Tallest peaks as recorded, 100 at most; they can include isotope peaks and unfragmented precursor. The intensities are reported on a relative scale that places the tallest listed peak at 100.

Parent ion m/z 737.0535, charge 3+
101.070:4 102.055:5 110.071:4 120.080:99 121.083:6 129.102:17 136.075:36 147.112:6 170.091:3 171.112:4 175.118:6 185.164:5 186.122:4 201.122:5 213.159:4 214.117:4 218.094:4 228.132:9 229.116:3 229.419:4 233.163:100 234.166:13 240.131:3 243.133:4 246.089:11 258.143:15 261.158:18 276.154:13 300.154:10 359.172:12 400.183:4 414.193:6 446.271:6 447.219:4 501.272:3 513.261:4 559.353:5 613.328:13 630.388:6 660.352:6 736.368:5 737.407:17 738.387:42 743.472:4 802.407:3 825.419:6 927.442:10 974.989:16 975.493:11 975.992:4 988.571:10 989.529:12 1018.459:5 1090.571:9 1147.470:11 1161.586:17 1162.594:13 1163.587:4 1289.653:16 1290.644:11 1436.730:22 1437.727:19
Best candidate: FIGEINVFQATTIDRIDEK
Confidence in the match: confident
Runners-up: n/a
Chemical formula: C99H157N25O32
Bond coverage: 11 of 18
Observed mass: 2208.139 Da
Residues whose order the peaks leave open: F1-I2, G3-E4, N6-V7, T12-D14, R15-D17
Annotation:
Imm-Q	101.070
Imm-E	102.055
Imm-F	120.080
Imm-F iso1	121.083
y1-H2O	129.102
y1	147.112
int(IG)	171.112
int(NV-CO)	186.122
int(ID-CO)	201.122
int(NV)	214.117
int(IN)	228.132
int(ID)	229.116
a2	233.163
a2 iso1	234.166
int(EI)	243.133
y2-H2O	258.143
b2	261.158
y2	276.154
int(IGE)	300.154
int(GEIN)	414.193
b4	447.219
y5	660.352
y14++	825.419
y17++	974.989
y17++ iso1	975.493
y17++ iso2	975.992
y8	989.529
y9	1090.571
y10	1161.586
y10 iso1	1162.594
y11	1289.653
y12	1436.730
y12 iso1	1437.727

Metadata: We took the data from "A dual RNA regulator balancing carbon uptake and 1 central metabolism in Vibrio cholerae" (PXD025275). The sample was sourced from Vibrio cholerae O1 biovar El Tor str. N16961. Sample details: material: cell lysate immunoprecipitate; genotype: wild type with empty vector control; treatment: anti-FLAG pull-down; medium: LB; time: mid-log phase. enzyme=trypsin. Setup: Q Exactive Plus, HCD.